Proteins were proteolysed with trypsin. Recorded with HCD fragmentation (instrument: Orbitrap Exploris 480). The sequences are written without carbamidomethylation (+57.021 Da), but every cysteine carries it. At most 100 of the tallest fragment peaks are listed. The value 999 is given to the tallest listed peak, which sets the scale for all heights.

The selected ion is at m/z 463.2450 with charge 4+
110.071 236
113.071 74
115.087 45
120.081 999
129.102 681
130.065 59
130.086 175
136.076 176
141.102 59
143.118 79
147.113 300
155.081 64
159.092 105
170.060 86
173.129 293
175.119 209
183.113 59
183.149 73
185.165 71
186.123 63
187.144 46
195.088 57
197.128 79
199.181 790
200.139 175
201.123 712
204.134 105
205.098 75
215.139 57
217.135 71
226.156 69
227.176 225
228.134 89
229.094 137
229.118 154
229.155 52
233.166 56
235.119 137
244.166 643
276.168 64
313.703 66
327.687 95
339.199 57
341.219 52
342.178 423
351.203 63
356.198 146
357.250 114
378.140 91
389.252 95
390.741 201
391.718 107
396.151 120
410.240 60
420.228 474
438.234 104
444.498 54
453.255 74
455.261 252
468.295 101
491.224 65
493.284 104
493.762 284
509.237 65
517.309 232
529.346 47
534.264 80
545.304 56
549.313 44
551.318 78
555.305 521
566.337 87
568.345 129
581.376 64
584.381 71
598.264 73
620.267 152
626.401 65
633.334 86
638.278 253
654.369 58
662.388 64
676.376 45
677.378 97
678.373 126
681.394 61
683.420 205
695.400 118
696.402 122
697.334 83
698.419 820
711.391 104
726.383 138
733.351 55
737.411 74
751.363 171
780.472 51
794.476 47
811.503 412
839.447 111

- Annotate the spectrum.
  imm(H) 110.071
imm(F) 120.081
y1 175.119
y3-H2O²⁺ 186.123
y2 276.168
y5²⁺ 327.687
y6²⁺ 356.198
b3-H2O 378.140
y3 389.252
y7²⁺ 391.718
b3 396.151
y8²⁺ 420.228
b4-H2O 491.224
y9²⁺ 493.762
b4 509.237
y4 517.309
b5-H2O 620.267
b5 638.278
y5 654.369
y6 711.391
b6-H2O 733.351
b6 751.363
y8 839.447

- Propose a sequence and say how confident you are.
  EEHIEILFGAGHQLTR (99%)

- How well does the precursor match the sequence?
  With a calculated m/z of 463.2443, the error comes to +1.4 ppm.

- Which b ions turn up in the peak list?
  b3, b4, b5 and b6.

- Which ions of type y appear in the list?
  y1, y2, y3, y4, y5, y6, y7, y8 and y9.